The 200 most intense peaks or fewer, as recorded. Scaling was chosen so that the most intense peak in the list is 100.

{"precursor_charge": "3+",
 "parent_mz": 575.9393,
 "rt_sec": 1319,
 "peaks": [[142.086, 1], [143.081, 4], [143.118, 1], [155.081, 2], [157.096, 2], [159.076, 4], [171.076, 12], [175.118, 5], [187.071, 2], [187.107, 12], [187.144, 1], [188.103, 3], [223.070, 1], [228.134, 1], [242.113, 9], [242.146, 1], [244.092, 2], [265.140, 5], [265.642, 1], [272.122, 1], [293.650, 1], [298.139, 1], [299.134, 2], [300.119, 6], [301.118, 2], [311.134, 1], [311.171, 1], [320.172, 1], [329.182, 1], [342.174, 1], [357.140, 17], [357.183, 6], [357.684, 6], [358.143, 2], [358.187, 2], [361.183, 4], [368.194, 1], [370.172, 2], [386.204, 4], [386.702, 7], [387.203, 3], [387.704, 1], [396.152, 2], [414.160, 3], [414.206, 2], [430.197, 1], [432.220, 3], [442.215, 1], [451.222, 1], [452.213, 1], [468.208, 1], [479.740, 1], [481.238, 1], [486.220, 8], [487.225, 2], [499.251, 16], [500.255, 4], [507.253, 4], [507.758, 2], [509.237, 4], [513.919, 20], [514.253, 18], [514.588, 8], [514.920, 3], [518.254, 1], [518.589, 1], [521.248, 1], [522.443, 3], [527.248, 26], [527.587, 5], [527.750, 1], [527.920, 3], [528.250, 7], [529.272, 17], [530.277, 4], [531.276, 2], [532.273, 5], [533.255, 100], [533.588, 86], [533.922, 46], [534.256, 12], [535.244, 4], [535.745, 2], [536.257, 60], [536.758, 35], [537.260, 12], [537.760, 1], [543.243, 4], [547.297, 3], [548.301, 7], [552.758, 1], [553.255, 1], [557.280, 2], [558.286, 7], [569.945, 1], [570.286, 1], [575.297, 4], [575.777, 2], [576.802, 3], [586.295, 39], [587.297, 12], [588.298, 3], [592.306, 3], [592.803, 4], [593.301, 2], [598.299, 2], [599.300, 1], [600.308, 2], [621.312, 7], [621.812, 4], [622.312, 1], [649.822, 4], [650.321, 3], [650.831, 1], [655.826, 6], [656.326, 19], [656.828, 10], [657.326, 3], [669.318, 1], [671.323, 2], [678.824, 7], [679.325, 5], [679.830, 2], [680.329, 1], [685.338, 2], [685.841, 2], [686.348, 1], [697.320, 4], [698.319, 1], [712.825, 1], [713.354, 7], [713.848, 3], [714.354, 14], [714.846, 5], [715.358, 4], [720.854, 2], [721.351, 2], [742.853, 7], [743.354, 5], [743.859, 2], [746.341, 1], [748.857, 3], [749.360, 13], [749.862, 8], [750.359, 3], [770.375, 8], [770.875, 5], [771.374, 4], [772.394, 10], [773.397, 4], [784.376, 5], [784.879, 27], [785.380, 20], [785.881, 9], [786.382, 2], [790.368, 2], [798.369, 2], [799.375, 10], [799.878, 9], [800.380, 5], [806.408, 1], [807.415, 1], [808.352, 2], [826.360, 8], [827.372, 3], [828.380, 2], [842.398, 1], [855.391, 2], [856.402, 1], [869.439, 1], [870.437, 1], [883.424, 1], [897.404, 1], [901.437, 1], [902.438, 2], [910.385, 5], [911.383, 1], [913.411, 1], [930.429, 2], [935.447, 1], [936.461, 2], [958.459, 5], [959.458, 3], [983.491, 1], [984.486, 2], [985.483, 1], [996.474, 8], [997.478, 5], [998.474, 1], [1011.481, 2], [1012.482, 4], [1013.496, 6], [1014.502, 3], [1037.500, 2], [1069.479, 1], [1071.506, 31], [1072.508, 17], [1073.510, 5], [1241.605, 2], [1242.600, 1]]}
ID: DGETGAASLPGP(ox)AGPAGER (30%) or DGETGAASLP(ox)GPAGPAGER (5%)
The peaks do not settle the modification site.
Neutral mass: 1724.796 Da
Ions assigned (first sequence):
mz,ion
175.118,y(1)
265.140,y(5) 2+
265.642,y(5) 2+ 13C
293.650,y(6) 2+
361.183,y(3)
414.206,y(9) 2+
432.220,y(4)
518.589,y(17) 3+
529.272,y(5)
530.277,y(5) 13C
531.276,y(5) 13C2
586.295,y(6)
587.297,y(6) 13C
588.298,y(6) 13C2
598.299,y(13) 2+
770.375,y(8)
771.374,y(8) 13C
1069.479,b(12)

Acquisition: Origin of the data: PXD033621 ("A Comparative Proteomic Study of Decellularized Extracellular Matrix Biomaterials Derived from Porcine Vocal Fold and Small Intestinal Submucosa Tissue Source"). Taxonomy: Sus scrofa. Conditions of this sample: material: small intestinal submucosa; treatment: decellularized (commercial). The proteins underwent trypsin digestion. Data were collected on Orbitrap Fusion.